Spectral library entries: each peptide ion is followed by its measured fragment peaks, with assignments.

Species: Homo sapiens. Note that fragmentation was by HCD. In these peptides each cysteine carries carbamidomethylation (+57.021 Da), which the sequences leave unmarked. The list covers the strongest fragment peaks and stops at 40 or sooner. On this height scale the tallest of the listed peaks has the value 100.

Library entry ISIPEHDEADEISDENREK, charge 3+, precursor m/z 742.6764
101.22 / 6%; 104.51 / 5%; 110.07 / 23% (imm(H)); 129.10 / 11% (y1-H2O); 136.08 / 13%
147.11 / 8% (y1); 160.68 / 6%; 173.13 / 12% (a2); 183.01 / 10%; 190.01 / 6%
201.12 / 46% (b2); 242.56 / 6%; 265.88 / 6%; 296.20 / 34% (b3-H2O); 299.06 / 8%
439.20 / 9% (y7++); 546.30 / 10% (y4); 549.44 / 8%; 638.28 / 68% (y16+++); 662.35 / 8%
675.34 / 14% (y5); 676.32 / 10%; 681.37 / 9%; 710.84 / 14%; 775.33 / 8% (y13++)
794.29 / 10%; 843.86 / 42% (y14++); 877.40 / 57% (y7); 878.39 / 12%; 923.33 / 14%
947.89 / 14% (y16-H2O++); 948.40 / 24% (y16-NH3++); 956.91 / 100% (y16++); 1056.96 / 10% (y18++); 1107.49 / 10% (b10)
1119.50 / 8%; 1236.52 / 12% (b11); 2092.66 / 9%
Match confidence: 99%

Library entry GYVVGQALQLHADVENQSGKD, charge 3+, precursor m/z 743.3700
129.10 / 29%; 131.12 / 12%; 136.08 / 52% (imm(Y)); 171.15 / 14% (internal-VV-CO); 186.09 / 9% (internal-GQ)
186.12 / 10% (internal-GK); 187.14 / 41%; 193.10 / 100% (a2); 199.14 / 6% (internal-VV); 208.10 / 8%
215.14 / 6%; 218.15 / 6%; 221.09 / 100% (b2); 225.12 / 10%; 242.15 / 17% (internal-LQ)
257.12 / 12% (internal-GQA); 262.14 / 6% (y2); 275.14 / 27%; 278.11 / 9%; 285.15 / 6% (internal-VGQ)
299.06 / 6%; 313.19 / 7% (internal-QAL); 319.16 / 6% (y3); 320.16 / 68% (b3); 377.18 / 8%
406.19 / 11% (y4); 648.30 / 11% (y6); 777.35 / 6% (y7); 876.41 / 7% (y8); 905.44 / 23% (y17++)
954.98 / 8% (y18++); 955.47 / 16% (b18++); 991.43 / 10% (y9); 992.44 / 11%; 1007.47 / 6%
1033.54 / 7%; 1062.47 / 20% (y10); 1066.47 / 7%; 1199.54 / 14% (y11); 1312.61 / 8% (y12)
Match confidence: 99%